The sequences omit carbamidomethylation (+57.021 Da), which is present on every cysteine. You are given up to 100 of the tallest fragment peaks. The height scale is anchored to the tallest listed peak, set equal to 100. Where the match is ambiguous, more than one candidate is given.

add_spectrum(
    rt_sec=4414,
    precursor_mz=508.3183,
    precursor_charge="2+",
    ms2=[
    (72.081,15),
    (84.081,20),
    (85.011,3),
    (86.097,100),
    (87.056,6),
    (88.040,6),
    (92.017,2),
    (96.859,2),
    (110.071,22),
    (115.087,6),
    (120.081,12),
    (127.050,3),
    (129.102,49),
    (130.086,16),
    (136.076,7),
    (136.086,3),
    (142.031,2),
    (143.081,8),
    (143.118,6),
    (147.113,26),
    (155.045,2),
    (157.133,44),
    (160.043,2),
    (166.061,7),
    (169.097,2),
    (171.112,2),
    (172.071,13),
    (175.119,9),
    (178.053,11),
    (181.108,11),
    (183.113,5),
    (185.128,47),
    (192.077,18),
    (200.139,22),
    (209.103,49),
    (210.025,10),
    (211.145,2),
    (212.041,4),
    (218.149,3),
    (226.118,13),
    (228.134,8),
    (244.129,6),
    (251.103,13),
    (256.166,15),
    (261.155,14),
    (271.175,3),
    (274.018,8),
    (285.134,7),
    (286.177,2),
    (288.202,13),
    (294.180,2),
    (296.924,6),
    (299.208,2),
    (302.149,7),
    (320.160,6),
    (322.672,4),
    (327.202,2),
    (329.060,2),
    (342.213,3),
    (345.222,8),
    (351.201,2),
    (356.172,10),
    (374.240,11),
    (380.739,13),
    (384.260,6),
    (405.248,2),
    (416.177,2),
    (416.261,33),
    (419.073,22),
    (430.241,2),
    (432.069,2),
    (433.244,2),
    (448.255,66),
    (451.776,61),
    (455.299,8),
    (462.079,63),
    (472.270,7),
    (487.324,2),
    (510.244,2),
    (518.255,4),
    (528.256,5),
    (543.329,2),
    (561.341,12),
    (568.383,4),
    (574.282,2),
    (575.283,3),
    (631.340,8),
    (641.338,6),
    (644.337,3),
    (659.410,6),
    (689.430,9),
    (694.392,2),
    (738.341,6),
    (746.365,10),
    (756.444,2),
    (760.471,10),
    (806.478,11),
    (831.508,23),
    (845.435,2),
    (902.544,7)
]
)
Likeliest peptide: IAAAKIPGFK, secure
Elemental formula: C49H82N12O11; Share of listed intensity explained: 56%; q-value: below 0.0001; Protein match: DNA-binding protein HU-beta (hupB, P05384); Position in protein: 71-80; Protein's organism: Pseudomonas aeruginosa; Measured neutral mass: 1014.622 Da; Order not fixed by the main ion series: none
Assignments: y1 at 147.113 | y2 at 294.180 | y3 at 351.201 | y4 at 448.255 | y5 at 561.341 | y6 at 689.430 | y6 2+ at 345.222 | y7 at 760.471 | y7 2+ at 380.739 | y8 at 831.508 | y8 2+ at 416.261 | y9 at 902.544 | y9 2+ at 451.776 | b2 at 185.128 | b3 at 256.166 | b4 at 327.202 | b5 at 455.299 | b6 at 568.383 | y1-H2O at 129.102 | y1-NH3 at 130.086 | y4-H2O at 430.241 | a2 at 157.133 | a4 at 299.208 | int AA-CO at 115.087 | int AA at 143.081 | int AK at 200.139 | int IP at 211.145 | int AAK at 271.175 | int PGF at 302.149 | int AAAK at 342.213 | int AAKI at 384.260 | imm(K-NH3) at 84.081 | imm(L/I) at 86.097 | imm(F) at 120.081

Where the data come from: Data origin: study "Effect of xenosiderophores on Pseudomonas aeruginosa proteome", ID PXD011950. The material is from Pseudomonas aeruginosa PAO1. Cleaved with trypsin. For these measurements the instrument was Q Exactive.